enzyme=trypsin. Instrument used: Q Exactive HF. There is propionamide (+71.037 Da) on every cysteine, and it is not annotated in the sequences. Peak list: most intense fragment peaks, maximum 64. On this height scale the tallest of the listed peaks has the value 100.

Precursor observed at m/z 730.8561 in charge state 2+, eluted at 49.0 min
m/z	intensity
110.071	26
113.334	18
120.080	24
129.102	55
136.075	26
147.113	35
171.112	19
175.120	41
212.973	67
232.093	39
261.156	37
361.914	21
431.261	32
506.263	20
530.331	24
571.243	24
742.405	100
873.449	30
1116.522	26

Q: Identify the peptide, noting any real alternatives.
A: SGSLENMPN[Deamidated]VGINK [98%]

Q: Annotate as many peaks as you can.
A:
y1-H2O: 129.102
y1: 147.113
int GI: 171.112
b3: 232.093
y2: 261.156
y4: 431.261
y5: 530.331
y7: 742.405
y8: 873.449